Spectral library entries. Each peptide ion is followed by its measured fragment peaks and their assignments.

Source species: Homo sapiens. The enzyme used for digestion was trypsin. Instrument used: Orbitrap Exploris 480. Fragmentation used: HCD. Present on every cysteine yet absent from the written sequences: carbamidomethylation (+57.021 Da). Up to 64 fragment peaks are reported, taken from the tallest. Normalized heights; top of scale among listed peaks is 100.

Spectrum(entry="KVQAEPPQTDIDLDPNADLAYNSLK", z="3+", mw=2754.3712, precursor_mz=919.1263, productMz=[199.108,212.103,226.357,246.127,327.165,339.164,347.188,357.178,388.165,398.167,402.199,404.215,410.203,428.214,490.227,517.302,518.302,539.245,556.311,563.278,573.265,591.278,603.313,624.336,653.359,686.353,691.327,695.374,702.350,704.364,767.358,773.392,792.454,808.457,849.396,872.434,875.494,878.476,880.455,890.445,901.479,910.451,923.482,948.466,989.512,994.524,995.474,1094.550,1100.551,1108.567,1134.545,1188.599,1205.618,1237.575,1247.629,1320.646,1322.659,1350.663,1410.694,1433.738,1481.732,1548.757,1550.771,1639.809], abundance=[12,13,28,9,10,12,10,15,13,12,13,19,15,33,8,10,12,21,72,20,16,24,53,18,11,15,14,16,13,27,30,11,9,12,85,9,9,15,9,15,17,11,18,59,16,17,53,20,16,14,99,8,100,13,60,30,20,12,45,9,25,14,35,13], annotation=["","","","","int. PQT","","","","","int. DPNA","","","","","","","","int. PPQTD","b5","","","","y11²⁺","y5","b6","","","y6","","","","","","y7","","b16-H2O²⁺","","b8","","","","","y8","","","y9","","b10","y20²⁺","y10","","y11-NH3","y11","","","y12","b12","","","y13","","y14","b14",""])
How sure: high